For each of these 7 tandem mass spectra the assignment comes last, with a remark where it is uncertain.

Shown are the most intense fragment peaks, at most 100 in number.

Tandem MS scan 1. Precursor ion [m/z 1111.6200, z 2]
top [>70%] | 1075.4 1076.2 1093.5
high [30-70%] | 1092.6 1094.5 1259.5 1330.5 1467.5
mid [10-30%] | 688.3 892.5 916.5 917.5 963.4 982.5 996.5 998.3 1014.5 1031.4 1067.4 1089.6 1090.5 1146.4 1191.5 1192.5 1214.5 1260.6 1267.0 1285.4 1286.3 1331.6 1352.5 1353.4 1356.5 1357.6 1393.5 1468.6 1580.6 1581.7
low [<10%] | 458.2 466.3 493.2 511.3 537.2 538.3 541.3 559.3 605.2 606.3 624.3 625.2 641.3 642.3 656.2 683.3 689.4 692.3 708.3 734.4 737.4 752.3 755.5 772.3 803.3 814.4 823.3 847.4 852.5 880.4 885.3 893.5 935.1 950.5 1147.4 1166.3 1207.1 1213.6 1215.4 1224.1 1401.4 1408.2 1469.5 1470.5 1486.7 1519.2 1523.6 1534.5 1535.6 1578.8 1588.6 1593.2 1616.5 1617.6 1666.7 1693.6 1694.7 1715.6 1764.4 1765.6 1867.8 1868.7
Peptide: AVALSSLIHALDDLDMVAIVR, probability 90%
Modified residues: none; Theoretical neutral mass: 2221.2140 Da; Error: +5.1 ppm; Share of listed intensity explained: 37%; Source protein: X-ray repair cross-complementing protein 5 (XRCC5, P13010); Species: Homo sapiens; Observed mass: 2221.225 Da; Peptide ends: one end was not made by the enzyme
Matched peaks:
y4: 458.2
b7-H2O: 624.3
b7: 642.3
y6: 688.3
y6 iso1: 689.4
y13++: 734.4
b8-H2O: 737.4
y7: 803.3
y15++: 847.4
b9: 892.5
b9 iso1: 893.5
y8: 916.5
y8 iso1: 917.5
b10: 963.4
y9-NH3: 1014.5
y9: 1031.4
y10: 1146.4
y10 iso1: 1147.4
b12: 1191.5
b12 iso1: 1192.5
y11: 1259.5
y11 iso1: 1260.6
y12: 1330.5
y12 iso1: 1331.6
y13: 1467.5
y13 iso1: 1468.6
b15: 1534.5
b15 iso1: 1535.6
y14: 1580.6
y14 iso1: 1581.7
y15: 1693.6
y15 iso1: 1694.7
y17: 1867.8
y17 iso1: 1868.7

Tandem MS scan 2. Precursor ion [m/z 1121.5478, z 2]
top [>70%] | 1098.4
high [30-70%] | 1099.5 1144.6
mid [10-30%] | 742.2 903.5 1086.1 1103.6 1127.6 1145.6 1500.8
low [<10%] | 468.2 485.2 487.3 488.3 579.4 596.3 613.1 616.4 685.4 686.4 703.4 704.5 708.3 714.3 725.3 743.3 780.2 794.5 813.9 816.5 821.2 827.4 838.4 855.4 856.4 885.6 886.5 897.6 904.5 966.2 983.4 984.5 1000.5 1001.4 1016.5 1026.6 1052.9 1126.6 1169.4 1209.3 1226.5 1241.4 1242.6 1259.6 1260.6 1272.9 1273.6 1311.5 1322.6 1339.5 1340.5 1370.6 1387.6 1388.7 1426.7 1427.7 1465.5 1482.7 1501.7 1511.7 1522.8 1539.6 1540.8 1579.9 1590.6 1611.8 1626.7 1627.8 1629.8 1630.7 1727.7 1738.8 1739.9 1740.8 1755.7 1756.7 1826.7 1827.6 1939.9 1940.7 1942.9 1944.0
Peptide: C(cam)RGQ(-nh3)QEIQDQLSLSEALQR, probability 55%; alternatively C(cam)RGQQ(-nh3)EIQDQLSLSEALQR, probability 15%
Observed mass: 2241.081 Da
Matched peaks under the best match:
y4: 487.3
y4 iso1: 488.3
b5-NH3: 596.3
b5: 613.1
y6: 703.4
y6 iso1: 704.5
a6: 714.3
b6-NH3: 725.3
b6: 742.2
b6 iso1: 743.3
y7: 816.5
b7-NH3: 838.4
b7: 855.4
b7 iso1: 856.4
y8: 903.5
y8 iso1: 904.5
b8: 983.4
b8 iso1: 984.5
y9: 1016.5
b9: 1098.4
b9 iso1: 1099.5
y10-H2O: 1126.6
y10-NH3: 1127.6
y10: 1144.6
y10 iso1: 1145.6
b10: 1226.5
y11-NH3: 1242.6
y11: 1259.6
y11 iso1: 1260.6
a11: 1311.5
b11-NH3: 1322.6
b11: 1339.5
b11 iso1: 1340.5
y12-NH3: 1370.6
y12: 1387.6
y12 iso1: 1388.7
b12: 1426.7
b12 iso1: 1427.7
y13: 1500.8
y13 iso1: 1501.7
a13: 1511.7
b13: 1539.6
b13 iso1: 1540.8
b14: 1626.7
b14 iso1: 1627.8
y14: 1629.8
y14 iso1: 1630.7
b15-NH3: 1738.8
b15: 1755.7
b15 iso1: 1756.7
b16: 1826.7
b16 iso1: 1827.6
b17: 1939.9
b17 iso1: 1940.7

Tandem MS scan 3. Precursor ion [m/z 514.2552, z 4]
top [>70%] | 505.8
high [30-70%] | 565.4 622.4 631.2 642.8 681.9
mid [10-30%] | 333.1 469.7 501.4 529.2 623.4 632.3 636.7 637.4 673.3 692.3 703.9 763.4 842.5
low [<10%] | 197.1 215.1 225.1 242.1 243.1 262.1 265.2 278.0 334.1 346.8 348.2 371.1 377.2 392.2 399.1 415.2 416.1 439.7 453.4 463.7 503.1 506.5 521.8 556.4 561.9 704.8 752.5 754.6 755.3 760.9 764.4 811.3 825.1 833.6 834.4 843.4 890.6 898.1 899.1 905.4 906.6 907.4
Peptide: none found
Observed mass: 2052.992 Da

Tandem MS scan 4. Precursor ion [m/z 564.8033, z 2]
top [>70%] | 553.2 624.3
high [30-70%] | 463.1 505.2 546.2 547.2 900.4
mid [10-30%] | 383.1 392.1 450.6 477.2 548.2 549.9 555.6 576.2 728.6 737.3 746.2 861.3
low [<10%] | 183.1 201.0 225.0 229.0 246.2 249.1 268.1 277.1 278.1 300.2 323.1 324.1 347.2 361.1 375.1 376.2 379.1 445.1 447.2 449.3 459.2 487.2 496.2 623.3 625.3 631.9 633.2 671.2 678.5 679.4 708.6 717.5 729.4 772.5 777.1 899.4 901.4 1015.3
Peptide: IDYIAGLDSR(+6), probability 99%
Modified residues: a heavy SILAC label on R10; Theoretical neutral mass: 1127.5918 Da; Error: +0.2 ppm; Share of listed intensity explained: 67%; Source protein: Adenine phosphoribosyltransferase (APRT, P07741); Species: Homo sapiens; Observed mass: 1127.592 Da
Matched peaks:
a2: 201.0
b2: 229.0
y2: 268.1
y5++: 277.1
y3: 383.1
b3: 392.1
y8++: 450.6
a4: 477.2
b4-H2O: 487.2
y4: 496.2
b4: 505.2
y5: 553.2
precursor-H2O++: 555.6
b5: 576.2
y6: 624.3
y6 iso1: 625.3
b6: 633.2
y7: 737.3
b7: 746.2
b8: 861.3
y8: 900.4
y8 iso1: 901.4
y9: 1015.3

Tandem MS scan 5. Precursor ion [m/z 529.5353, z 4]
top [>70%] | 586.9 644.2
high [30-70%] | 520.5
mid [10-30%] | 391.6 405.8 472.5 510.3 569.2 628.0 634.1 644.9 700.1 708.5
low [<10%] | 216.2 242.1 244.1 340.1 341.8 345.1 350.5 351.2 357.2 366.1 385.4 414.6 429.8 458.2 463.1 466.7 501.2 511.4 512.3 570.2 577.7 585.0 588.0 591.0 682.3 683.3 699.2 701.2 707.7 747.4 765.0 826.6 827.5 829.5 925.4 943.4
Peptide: NTELELQDPGQVEK(+4)EIHK(+4), probability 90%
Modified residues: a SILAC label on K14 and a SILAC label on K18; Theoretical neutral mass: 2114.1095 Da; Error: +1.2 ppm; Share of listed intensity explained: 65%; Source protein: Interferon-induced GTP-binding protein Mx2 (MX2, P20592); Species: Homo sapiens; Observed mass: 2114.112 Da
Matched peaks:
b2: 216.2
b3: 345.1
y10+++: 391.6
b4: 458.2
b8++ or y12+++: 472.5
y8++ or y13+++: 510.3
b9++: 520.5
b5-H2O: 569.2
y10++: 586.9
y16+++: 634.1
y11++: 644.2
b6-H2O: 682.3
y12++: 708.5
y13++: 765.0
b8: 943.4

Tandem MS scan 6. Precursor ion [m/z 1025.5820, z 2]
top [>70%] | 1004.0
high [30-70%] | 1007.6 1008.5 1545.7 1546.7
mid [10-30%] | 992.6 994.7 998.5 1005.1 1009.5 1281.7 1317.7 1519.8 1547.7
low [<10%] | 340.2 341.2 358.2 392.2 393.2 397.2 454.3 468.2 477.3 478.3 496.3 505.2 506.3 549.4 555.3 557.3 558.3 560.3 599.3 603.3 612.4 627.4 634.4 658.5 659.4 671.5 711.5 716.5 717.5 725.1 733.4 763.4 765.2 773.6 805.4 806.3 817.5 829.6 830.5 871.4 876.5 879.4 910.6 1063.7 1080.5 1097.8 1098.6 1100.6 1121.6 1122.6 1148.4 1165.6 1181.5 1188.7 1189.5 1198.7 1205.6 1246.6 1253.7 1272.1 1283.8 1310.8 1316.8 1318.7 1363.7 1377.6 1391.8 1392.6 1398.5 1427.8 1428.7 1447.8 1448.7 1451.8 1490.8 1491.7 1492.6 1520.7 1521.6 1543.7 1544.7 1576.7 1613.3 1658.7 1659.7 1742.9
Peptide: FPFIPMPLDYILPELLK(+4), probability 75%
Observed mass: 2049.149 Da
Matched peaks:
b3: 392.2
a4: 477.3
b4: 505.2
y5: 603.3
y11++: 659.4
y6: 716.5
b6: 733.4
y13++: 773.6
y7: 829.6
y8: 992.6
b11-H2O: 1316.8
y11: 1317.7
y11 iso1: 1318.7
b12: 1447.8
b13: 1544.7
y13: 1545.7
y13 iso1: 1546.7

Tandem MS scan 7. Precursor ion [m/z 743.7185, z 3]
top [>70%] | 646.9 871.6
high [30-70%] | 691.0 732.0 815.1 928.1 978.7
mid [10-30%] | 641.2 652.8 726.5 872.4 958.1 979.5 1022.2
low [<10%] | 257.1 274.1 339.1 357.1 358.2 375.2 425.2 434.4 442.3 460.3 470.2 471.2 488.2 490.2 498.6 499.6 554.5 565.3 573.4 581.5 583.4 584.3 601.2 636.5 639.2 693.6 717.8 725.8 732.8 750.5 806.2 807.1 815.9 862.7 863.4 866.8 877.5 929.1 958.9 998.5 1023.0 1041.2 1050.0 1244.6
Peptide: no peptide assigned
Observed mass: 2228.134 Da

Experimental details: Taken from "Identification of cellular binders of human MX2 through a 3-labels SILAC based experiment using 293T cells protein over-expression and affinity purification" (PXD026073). Origin (species): Homo sapiens. Digested with trypsin. The instrument was LTQ Orbitrap Velos. Fragment tolerance: 0.5 m/z.